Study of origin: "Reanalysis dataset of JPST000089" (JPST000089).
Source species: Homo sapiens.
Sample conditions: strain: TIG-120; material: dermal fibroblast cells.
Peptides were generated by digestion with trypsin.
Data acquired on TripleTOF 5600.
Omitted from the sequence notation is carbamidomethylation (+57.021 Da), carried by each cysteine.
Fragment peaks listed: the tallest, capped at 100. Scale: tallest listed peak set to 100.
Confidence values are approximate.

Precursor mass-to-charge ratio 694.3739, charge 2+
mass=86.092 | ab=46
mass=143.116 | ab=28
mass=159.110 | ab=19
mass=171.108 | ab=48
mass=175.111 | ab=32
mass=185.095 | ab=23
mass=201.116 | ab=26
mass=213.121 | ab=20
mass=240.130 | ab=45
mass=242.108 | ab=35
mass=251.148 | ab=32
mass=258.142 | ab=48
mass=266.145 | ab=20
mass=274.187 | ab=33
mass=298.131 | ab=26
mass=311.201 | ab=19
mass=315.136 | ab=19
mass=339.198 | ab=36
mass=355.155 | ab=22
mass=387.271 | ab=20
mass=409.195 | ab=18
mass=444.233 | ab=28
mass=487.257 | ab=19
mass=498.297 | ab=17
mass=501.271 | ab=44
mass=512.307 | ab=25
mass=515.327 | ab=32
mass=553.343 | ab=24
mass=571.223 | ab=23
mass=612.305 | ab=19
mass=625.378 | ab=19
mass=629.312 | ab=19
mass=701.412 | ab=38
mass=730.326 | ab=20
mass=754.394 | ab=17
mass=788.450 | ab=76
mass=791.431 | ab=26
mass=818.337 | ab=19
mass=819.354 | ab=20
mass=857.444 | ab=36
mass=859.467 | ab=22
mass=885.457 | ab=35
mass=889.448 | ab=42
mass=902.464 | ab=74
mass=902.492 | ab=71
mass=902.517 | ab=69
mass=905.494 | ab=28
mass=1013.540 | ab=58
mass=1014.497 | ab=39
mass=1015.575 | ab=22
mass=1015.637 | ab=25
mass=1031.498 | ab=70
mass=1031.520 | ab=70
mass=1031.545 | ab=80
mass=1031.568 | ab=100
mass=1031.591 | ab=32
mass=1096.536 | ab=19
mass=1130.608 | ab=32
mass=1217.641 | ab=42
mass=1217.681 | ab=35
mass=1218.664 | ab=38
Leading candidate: GISVENSWQIVR [almost certain]
Mods: none
Theoretical neutral mass: 1386.7256 Da
Precursor error: +5.5 ppm
Explained intensity: 32%
Backbone bonds with an ion: 9 of 11
Protein's organism: Homo sapiens
Observed mass: 1386.733 Da
Peaks accounted for: y6+ at 788.450, y7+ at 902.492, y8+ at 1031.520, b3+ at 258.142, b3-H2O+ at 240.130, y10+ at 1217.641, y8-NH3+ at 1014.497, y5+ at 701.412, b4-H2O+ at 339.198, y7-NH3+ at 885.457, y2+ at 274.187, y9+ at 1130.608, y4+ at 515.327, a2+ at 143.116, y3+ at 387.271, b10-H2O+ at 1096.536, y4-NH3+ at 498.297